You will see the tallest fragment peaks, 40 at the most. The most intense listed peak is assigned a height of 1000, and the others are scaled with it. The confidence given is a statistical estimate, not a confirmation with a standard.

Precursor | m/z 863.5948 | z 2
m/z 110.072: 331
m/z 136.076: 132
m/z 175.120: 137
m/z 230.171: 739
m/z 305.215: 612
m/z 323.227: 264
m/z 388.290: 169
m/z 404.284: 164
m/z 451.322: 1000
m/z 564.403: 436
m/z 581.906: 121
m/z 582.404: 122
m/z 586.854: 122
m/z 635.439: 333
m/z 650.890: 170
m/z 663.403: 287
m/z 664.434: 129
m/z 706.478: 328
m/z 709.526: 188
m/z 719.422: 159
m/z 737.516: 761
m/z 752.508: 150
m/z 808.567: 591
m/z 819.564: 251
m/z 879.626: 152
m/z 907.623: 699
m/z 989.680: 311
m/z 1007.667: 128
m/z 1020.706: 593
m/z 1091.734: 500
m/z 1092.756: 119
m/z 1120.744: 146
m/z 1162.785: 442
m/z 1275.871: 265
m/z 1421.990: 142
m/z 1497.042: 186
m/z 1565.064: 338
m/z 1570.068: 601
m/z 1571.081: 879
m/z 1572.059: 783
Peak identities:
| m/z | ion |
|---|---|
| 451.322 | y1 +K[TMTpro] |
| 564.403 | y2 +L |
| 635.439 | y3 +A |
| 706.478 | y4 +A |
| 819.564 | y5 +L |
| 989.680 | y7 +AV |
| 737.516 | b1 +[TMTpro]-K[TMTpro] |
| 808.567 | b2 +A |
| 907.623 | b3 +V |
| 1020.706 | b4 +L |
| 1091.734 | b5 +A |
| 1162.785 | b6 +A |
| 1275.871 | b7 +L |
| 709.526 | a1 |
| 879.626 | a3 |
| 305.215 | whole tag |
Possible sequences: {"[TMTpro]-K[TMTpro]AVLAALK[TMTpro]": "99%"}
Precursor error: +3.0 ppm; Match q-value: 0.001; Protein match: Valine--tRNA ligase (Vars1, Q9Z1Q9); Species: Mus musculus; Residues the ladder does not order: none

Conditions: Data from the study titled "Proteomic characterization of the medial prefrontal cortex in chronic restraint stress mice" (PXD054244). Sampled organism(s): Mus musculus. The sample: material: medial prefrontal cortex. The digestion used trypsin. The mass spectrometer was Orbitrap Fusion Lumos.